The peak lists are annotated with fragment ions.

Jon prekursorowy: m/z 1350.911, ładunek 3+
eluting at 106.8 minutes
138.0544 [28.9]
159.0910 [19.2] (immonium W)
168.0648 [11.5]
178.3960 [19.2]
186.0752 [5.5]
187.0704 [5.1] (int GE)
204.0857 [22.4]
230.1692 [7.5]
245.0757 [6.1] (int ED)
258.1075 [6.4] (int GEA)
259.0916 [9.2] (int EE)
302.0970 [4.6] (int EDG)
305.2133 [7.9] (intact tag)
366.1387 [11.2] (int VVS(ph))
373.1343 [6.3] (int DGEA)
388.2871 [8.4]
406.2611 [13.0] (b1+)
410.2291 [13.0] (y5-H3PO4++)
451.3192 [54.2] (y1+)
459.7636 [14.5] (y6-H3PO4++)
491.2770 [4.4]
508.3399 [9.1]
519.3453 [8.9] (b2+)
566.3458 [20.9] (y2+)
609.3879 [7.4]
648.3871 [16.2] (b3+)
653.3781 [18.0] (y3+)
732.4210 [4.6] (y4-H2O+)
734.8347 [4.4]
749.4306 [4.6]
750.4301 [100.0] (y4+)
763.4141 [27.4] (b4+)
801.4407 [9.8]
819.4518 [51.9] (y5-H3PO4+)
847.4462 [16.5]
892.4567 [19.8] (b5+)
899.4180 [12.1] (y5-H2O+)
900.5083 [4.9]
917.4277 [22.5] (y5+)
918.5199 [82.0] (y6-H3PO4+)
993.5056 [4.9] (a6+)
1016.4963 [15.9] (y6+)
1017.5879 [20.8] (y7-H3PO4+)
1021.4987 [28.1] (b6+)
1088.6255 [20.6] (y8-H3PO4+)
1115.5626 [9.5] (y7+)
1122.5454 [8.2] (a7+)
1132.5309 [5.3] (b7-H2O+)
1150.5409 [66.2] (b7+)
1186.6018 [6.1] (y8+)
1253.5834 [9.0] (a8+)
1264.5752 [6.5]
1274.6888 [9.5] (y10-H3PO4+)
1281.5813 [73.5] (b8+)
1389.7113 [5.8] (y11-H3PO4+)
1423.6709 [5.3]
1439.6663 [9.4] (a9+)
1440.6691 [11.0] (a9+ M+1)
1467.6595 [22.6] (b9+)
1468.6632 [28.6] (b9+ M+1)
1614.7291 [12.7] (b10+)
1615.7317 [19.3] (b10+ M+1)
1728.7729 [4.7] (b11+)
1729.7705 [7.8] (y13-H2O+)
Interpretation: (tmtpro)-TLEDEEEMWFNTDEDDMEDGEAVVS(ph)PSDK(tmtpro)
Reliability: very strong
Could also be: nothing close
Modified residues: a TMTpro tag on the N-terminus, phosphorylation on S25 and a TMTpro tag on K29
Formula: C155[13C]14H255N34[15N]4O70PS2
Calculated monoisotopic mass: 4049.7092 Da
Share of listed intensity explained: 84%
Bond coverage: 19 of 28
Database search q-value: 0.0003
From protein: Serine/threonine-protein phosphatase 4 regulatory subunit 3A (PPP4R3A, Q6IN85)
Residues: 674-702
Observed mass: 4049.711 Da

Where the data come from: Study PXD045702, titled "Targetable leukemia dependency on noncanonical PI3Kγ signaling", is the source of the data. Organism(s): Homo sapiens. Conditions of this sample: extract: phosphopeptide enrichment (Fe-NTA). The digest was prepared with trypsin. The mass spectrometer used was Orbitrap Fusion Lumos, with HCD as the fragmentation method.